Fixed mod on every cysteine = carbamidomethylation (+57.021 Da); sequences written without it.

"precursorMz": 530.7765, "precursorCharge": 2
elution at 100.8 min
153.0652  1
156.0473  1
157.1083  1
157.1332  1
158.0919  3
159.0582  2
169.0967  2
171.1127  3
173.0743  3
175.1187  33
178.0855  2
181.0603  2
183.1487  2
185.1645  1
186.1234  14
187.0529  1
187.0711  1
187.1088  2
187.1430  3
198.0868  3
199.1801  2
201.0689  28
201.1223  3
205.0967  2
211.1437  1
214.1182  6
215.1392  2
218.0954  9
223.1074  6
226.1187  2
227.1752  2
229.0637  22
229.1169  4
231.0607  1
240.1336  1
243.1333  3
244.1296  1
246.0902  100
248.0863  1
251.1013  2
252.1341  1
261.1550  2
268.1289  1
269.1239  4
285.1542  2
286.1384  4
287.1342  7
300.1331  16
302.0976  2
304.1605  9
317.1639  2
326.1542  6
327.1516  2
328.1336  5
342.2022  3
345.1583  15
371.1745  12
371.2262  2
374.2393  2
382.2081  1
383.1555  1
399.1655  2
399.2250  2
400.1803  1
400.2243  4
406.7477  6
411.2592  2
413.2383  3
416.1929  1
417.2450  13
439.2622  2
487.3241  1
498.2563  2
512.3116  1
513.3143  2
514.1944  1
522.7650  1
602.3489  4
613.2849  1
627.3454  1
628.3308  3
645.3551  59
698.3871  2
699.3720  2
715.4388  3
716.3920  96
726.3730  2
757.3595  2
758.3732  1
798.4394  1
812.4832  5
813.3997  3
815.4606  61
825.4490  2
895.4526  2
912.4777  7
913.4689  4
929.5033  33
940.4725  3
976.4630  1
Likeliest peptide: MNVADLLER - 0.99
Calculated mass: 1059.5383 Da | Precursor mass error: +0.2 ppm | Backbone bonds with an ion: 7 of 8 | From protein: Competence/damage-inducible protein CinA domain protein (SPO2092, Q5LRN3) | Taxon: Ruegeria pomeroyi | Order not fixed by the main ion series: D5-L6
Fragment annotation: 175.1187 is y1 | 304.1605 is y2 | 417.2450 is y3 | 645.3551 is y5 | 716.3920 is y6 | 815.4606 is y7 | 929.5033 is y8 | 246.0902 is b2 | 345.1583 is b3 | 416.1929 is b4 | 157.1083 is y1-H2O | 158.0919 is y1-NH3 | 287.1342 is y2-NH3 | 627.3454 is y5-H2O | 628.3308 is y5-NH3 | 698.3871 is y6-H2O | 699.3720 is y6-NH3 | 798.4394 is y7-NH3 | 399.2250 is y7-H2O 2+ | 912.4777 is y8-NH3 | 229.0637 is b2-NH3 | 327.1516 is b3-H2O | 328.1336 is b3-NH3 | 399.1655 is b4-NH3 | 514.1944 is b5-NH3 | 218.0954 is a2 | 317.1639 is a3 | 171.1127 is int VA | 186.1234 is int NV-CO | 187.0711 is int AD | 199.1801 is int LL-CO | 201.1223 is int DL-CO | 214.1182 is int NV | 215.1392 is int LE-CO | 227.1752 is int LL | 229.1169 is int DL | 243.1333 is int LE | 285.1542 is int NVA | 286.1384 is int VAD | 342.2022 is int DLL | 400.1803 is int NVAD | 413.2383 is int ADLL
Probable second peptide in the scan: TPDDALYSLDHWR/3 at m/z 530.25, with 498.2563 is y3 | 613.2849 is b6 | 813.3997 is y6 | 976.4630 is b9

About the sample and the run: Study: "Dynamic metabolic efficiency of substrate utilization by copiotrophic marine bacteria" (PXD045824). The study's record names Alteromonas macleodii and Ruegeria pomeroyi DSS-3. Conditions of this sample: strain: DSS-3; material: cells; medium: acetate. Digestion enzyme: trypsin. MS/MS acquired on Orbitrap Fusion.